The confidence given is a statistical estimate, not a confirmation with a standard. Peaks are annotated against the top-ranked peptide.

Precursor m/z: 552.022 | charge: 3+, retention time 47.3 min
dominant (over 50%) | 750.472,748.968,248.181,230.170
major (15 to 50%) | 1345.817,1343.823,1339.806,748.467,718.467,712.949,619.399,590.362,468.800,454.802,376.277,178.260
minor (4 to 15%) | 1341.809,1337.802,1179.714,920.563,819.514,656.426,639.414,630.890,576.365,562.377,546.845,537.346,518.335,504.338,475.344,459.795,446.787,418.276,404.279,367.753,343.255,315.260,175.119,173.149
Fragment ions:
230.170 whole tag
367.753 b2++
376.277 y1
418.276 b3++
459.795 b4-H2O++
468.800 b4++
475.344 y2
518.335 b5++
546.845 b6++
562.377 y3
590.362 b7++
619.399 y4
630.890 b8-H2O++
639.414 y8++
718.467 y5
819.514 y6
920.563 y7
1179.714 b7
Possible identities: {"(+229.16)-FK(+229.16)TTVGSVK(+229.16)": "confident, 99%"}
Elemental formula: C68[13C]12H135N14[15N]3O19
Matched intensity: 43%
Bonds covered: 8 of 8
Observed mass: 1653.044 Da

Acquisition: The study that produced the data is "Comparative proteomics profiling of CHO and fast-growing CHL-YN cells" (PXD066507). Taxonomy: Cricetulus griseus. Experimental condition: tmt channels: CHO-K1-IgG cells, CHL-YN-IgG cells, lung tissue (triplicates); fraction: 23. Digestion enzyme: trypsin. For these measurements the instrument was Orbitrap Fusion Lumos and fragmentation was done by HCD.